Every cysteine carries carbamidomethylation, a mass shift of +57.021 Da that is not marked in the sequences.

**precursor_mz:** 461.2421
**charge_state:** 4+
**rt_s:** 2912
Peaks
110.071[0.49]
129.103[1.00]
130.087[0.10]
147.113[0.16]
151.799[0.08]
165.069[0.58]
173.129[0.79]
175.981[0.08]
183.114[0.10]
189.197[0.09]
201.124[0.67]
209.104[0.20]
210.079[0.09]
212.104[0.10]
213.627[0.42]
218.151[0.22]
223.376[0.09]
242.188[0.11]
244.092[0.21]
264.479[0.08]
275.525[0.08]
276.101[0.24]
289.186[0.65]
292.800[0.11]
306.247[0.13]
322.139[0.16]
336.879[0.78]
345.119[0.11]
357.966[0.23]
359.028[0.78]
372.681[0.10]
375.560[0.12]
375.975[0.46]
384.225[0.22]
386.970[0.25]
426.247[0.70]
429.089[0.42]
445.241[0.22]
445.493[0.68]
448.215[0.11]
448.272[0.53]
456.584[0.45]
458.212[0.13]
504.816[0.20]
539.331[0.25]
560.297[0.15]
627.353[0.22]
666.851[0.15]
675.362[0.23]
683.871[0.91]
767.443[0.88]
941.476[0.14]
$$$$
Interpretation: M[+15.9949]QSINEDLKDILHAAK (prob. 0.99)
PTMs: oxidation on M1
Molecular formula: C78H132N22O27S
Mass error: +2.2 ppm
Taxon: Homo sapiens
Observed mass: 1840.939 Da
Residues the ladder does not order: M1-Q2, S3-I4, N5-D7, D10-I11
Ions assigned: y1 at 147.113; y2 at 218.151; y3 at 289.186; y4 at 426.247; y4²⁺ at 213.627; y5 at 539.331; y7 at 767.443; y7²⁺ at 384.225; y8²⁺ at 448.272; y9²⁺ at 504.816; y9³⁺ at 336.879; y12²⁺ at 683.871; b2 at 276.101; y1-H2O at 129.103; y1-NH3 at 130.087; y2-NH3 at 201.124; y12-NH3²⁺ at 675.362; b2-CH4SO at 212.104; b4-H2O at 458.212; prec-CH4SO⁴⁺ at 445.241; internal HA at 209.104; internal LK at 242.188; internal NE at 244.092; imm. H at 110.071

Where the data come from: Species of origin: Homo sapiens. Digest: trypsin. These are HCD spectra.